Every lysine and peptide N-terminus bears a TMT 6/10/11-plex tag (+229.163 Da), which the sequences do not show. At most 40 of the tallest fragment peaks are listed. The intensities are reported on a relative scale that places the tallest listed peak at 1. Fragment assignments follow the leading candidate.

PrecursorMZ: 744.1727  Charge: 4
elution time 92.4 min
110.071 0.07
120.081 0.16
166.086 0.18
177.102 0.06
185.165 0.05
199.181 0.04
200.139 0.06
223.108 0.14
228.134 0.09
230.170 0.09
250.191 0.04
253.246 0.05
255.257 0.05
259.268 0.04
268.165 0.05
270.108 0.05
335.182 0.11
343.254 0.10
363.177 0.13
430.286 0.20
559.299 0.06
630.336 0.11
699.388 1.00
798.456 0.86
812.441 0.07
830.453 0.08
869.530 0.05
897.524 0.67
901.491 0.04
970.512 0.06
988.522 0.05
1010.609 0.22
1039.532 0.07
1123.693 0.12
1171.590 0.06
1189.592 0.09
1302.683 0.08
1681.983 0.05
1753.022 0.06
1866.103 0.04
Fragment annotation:
166.086: y1
223.108: y2
343.254: b1
430.286: b2
699.388: b5
798.456: b6
897.524: b7
1010.609: b8
1123.693: b9
1681.983: b15
1753.022: b16
1866.103: b17
869.530: a7
200.139: NL-CO internal
228.134: NL internal
268.165: PVA internal
270.108: PGD internal
363.177: PAGH internal
559.299: PAGHPV internal
110.071: imm H
120.081: imm F
230.170: intact tag
Match: LSPGDVVIIPAGHPVAISASSNLNLVGF
Est. probability: 90%
Next best: none close
Molecular formula: C133[13C]4H222N33[15N]O39
Mass error: +2.7 ppm
Share of listed intensity explained: 80%
Cleavages seen: 12 of 27
Source protein: Cupin type-1 domain-containing protein (KIW84_065582, A0A9D5ACP5)
Location: 470-497
Organism: Pisum sativum
Termini: one end was not made by the enzyme

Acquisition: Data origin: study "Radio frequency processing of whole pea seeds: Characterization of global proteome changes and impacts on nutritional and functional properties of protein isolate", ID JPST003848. Sample: Lathyrus oleraceus subsp. oleraceus. Recorded for this sample: material: seed protein isolate. Proteolysis was carried out with trypsin. Spectra from Q Exactive.